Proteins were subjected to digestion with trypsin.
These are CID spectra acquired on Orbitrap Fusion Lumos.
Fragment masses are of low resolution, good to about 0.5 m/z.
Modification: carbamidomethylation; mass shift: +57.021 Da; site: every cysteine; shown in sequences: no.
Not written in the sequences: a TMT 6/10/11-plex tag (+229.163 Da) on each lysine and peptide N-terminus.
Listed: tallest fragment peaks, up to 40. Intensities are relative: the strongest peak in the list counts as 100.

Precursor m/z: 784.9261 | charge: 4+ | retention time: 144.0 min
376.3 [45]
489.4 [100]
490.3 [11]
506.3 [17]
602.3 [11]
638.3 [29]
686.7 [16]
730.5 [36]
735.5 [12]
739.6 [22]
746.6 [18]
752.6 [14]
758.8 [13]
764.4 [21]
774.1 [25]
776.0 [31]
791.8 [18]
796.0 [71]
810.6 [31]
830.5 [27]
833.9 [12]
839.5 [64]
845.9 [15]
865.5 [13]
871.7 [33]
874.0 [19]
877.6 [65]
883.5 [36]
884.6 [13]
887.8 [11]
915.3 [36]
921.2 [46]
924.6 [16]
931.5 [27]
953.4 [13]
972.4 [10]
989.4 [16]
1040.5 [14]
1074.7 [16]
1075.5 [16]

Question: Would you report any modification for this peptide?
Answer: Negative.

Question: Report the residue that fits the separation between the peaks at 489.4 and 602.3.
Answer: Taking the difference yields 112.9, in agreement with leucine or isoleucine (L/I), residue mass 113.1.

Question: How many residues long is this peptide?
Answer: Peptide length = 26 residues.

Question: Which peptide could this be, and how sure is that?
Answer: LYPGESIGQTSDISSPELMGVGSLLK [almost certain]

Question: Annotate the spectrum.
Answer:
376.3  y1+
489.4  y2+
602.3  y3+
746.6  y5+
730.5  y12++
774.1  y13++
1074.7  y19++
506.3  b2+
989.4  b7+
796.0  b13++
839.5  b14++
874.0  b15-H2O++
638.3  y10++ or b10++
830.5  y14++ or b14-H2O++
931.5  y16++ or b16++
490.3  y2+ 13C

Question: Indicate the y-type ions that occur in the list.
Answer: y1, y2, y3, y5, y12, y13 and y19.

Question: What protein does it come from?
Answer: E3 ubiquitin-protein ligase HERC2 (HERC2, O95714), residues 1065 to 1090.

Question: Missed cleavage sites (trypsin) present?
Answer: None present.

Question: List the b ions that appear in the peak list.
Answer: b2, b7, b13 and b14.